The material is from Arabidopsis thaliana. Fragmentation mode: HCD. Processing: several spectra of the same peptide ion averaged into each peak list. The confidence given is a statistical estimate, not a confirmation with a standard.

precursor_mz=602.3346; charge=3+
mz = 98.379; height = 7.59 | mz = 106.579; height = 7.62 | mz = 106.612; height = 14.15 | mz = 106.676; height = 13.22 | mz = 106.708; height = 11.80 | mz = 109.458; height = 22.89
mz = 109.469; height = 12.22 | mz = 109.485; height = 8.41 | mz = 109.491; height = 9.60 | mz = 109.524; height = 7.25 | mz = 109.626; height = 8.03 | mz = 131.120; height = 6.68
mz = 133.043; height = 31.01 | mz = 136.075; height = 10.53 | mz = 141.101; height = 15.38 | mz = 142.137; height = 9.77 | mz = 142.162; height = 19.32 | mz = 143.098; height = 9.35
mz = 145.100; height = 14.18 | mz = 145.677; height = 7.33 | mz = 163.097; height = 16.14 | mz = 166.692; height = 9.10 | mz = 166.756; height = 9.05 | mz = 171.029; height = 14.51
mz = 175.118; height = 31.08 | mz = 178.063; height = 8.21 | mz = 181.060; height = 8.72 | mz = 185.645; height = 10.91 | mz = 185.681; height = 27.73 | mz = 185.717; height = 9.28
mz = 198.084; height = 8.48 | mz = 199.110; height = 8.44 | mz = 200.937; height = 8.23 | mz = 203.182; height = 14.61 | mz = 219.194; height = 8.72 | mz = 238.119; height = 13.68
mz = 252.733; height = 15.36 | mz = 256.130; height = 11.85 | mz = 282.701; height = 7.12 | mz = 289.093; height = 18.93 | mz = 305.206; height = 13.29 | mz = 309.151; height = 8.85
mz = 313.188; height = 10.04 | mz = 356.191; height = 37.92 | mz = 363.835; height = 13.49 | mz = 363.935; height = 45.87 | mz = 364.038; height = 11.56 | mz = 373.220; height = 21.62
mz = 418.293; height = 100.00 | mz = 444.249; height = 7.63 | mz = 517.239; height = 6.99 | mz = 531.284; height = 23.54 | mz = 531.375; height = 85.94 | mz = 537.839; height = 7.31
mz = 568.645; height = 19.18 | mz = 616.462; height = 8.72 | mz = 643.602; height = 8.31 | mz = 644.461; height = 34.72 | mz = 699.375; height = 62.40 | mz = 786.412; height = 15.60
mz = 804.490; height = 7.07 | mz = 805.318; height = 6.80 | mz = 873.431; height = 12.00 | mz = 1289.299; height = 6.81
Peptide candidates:
- [iTRAQ8plex]-ILLC[Carbamidomethyl]QSSPASAPTR - 99%
Elemental formula: C70[13C]7H133N22[15N]O24S
Explained intensity: 50%
Bonds covered: 11 of 13
Source protein: NADH dehydrogenase [ubiquinone] 1 alpha subcomplex subunit 2 (At5g47890, Q9FIJ2)
Location: 16-29
Species: Arabidopsis thaliana
Order taken from the database: P8-A9, P12-T13
Matched peaks: 133.043 imm(C(cam)) | 175.118 y1 | 199.110 int. PT | 238.119 int. SPA-H2O | 256.130 int. SPA | 289.093 int. C[Carbamidomethyl]Q | 305.206 cleaved tag | 356.191 y3-NH3 | 373.220 y3 | 418.293 b1 | 444.249 y4 | 531.284 y5 | 531.375 b2 | 616.462 a3 | 644.461 b3 | 699.375 y7 | 786.412 y8 | 804.490 b4 | 873.431 y9